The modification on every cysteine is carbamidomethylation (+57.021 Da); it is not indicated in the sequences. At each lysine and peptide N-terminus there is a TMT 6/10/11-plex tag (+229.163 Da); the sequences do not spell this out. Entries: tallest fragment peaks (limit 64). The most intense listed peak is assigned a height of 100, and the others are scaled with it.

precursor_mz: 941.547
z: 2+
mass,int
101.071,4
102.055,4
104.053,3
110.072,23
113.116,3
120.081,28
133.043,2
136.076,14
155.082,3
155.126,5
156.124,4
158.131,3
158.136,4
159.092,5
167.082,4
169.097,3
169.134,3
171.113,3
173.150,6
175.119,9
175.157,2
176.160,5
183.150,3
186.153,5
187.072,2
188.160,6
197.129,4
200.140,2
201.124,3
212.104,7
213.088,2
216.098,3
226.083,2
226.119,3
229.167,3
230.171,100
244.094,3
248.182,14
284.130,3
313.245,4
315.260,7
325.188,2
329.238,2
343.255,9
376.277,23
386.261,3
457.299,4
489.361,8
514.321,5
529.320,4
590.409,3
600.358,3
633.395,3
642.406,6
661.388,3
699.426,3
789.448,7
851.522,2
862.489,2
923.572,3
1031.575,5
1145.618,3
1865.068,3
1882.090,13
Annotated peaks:
376.277 y1 +K
489.361 y2 +L
590.409 y3 +T
851.522 y5 +NF
343.255 b1 +L
457.299 b2 +N
514.321 b3 +G
661.388 b4 +F
789.448 b5 +Q
1031.575 b7 +LE
1145.618 b8 +N
315.260 a1
633.395 a4
1882.090 parent
101.071 Q immonium
102.055 E immonium
120.081 F immonium
230.171 cleaved tag
Call: LNGFQLENFTLK [almost certain, 99%]
Molecular formula: C82[13C]8H142N18[15N]2O23 | Matched intensity: 53% | Backbone bonds with an ion: 10 of 11 | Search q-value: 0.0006 | Protein match: Insulin-like growth factor 2 mRNA-binding protein 3 (IGF2BP3, O00425) | Location: 139-150 | Stretches of unproven order: L6-E7

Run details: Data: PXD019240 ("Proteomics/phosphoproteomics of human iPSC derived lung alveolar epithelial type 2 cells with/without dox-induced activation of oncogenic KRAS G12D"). The sample was taken from Homo sapiens. The sample: strain: iPSC line with NKX2-1 GFP and SFTPC tdTomato reporters; material: iPSC-derived alveolar epithelial type 2 cells; genotype: doxycycline-inducible KRAS G12D in AAVS1; extract: whole proteome; tmt mix: doxycycline vs vehicle. Enzyme used for proteolysis: trypsin. Acquisition instrument: Q Exactive HF-X. Charge deconvolution was applied to those fragments whose charge was readable.